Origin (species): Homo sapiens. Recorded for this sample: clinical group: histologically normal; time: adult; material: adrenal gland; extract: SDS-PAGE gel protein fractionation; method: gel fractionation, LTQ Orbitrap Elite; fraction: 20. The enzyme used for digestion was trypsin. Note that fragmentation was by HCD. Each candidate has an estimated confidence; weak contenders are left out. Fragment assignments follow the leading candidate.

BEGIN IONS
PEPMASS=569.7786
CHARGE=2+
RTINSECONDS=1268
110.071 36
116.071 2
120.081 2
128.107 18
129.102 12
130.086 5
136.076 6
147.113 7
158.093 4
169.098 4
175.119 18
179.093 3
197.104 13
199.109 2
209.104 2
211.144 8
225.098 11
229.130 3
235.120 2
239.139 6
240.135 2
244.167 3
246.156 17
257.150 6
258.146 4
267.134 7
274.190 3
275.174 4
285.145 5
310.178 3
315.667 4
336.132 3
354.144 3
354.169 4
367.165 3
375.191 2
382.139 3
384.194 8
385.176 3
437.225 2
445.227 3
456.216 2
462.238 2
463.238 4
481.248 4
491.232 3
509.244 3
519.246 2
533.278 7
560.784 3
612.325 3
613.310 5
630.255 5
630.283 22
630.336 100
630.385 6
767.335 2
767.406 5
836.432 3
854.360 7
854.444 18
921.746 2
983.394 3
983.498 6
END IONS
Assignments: imm. H 110.071; a1 128.107; y1-NH3 158.093; y1 175.119; y2-NH3 229.130; y2 246.156; a2 257.150; y5 2+ 267.134; b2 285.145; y6 2+ 315.667; int. ESH-H2O 336.132; int. ESH 354.144; b3-H2O 354.169; y3 375.191; y7 2+ 384.194; int. PASE 385.176; y4 462.238; b4-H2O 491.232; b4 509.244; y5 533.278; p-H2O 2+ 560.784
Candidate: [+42.0106]-LESHPASEAR
Certainty: 99%
Modifications: acetylation on the N-terminus | Molecular formula: C47H75N15O18 | Calculated mass: 1137.5415 Da | Precursor error: +1.0 ppm | Bonds covered: 8 of 9 | Species: Homo sapiens | Order taken from the database: L1-E2